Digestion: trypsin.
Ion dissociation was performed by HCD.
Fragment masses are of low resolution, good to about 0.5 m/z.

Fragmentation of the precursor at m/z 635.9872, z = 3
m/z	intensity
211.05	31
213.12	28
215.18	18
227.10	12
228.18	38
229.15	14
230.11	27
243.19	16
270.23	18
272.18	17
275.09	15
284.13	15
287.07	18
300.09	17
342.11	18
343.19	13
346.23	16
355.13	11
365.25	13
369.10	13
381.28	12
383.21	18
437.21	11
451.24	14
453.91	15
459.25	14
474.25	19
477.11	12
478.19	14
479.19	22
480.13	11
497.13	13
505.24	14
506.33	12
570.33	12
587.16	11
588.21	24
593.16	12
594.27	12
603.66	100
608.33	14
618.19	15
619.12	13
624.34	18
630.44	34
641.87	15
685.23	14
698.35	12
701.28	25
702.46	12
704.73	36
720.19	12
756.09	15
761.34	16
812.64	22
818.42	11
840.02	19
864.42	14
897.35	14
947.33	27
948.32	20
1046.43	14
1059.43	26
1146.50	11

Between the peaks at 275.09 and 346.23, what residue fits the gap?
It works out to 71.14, which fits alanine (A) (residue mass 71.04).

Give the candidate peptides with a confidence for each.
LNDGVSDPDEYLEIAKK
Probability correct: 0.99
Not ruled out: none

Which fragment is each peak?
603.66 (y10++ or b11++); 228.18 (b2); 704.73 (y12++); 211.05 (b2-NH3); 701.28 (b7 or y6); 588.21 (y5); 840.02 (y15++); 383.21 (b4-NH3); 346.23 (y3); 275.09 (y2); 864.42 (y7); 459.25 (y4); 570.33 (y5-H2O)

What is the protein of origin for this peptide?
Toxin YokI (yokI, O31998), residues 248 to 264 (not unique: other genes encoding it, 2).

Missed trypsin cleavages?
1, namely after K16.

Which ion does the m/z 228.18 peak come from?
It is b2 at m/z 228.18: the first 2 residues (LN), charge 1+.

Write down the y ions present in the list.
y2, y3, y4, y5, y7, y12 and y15.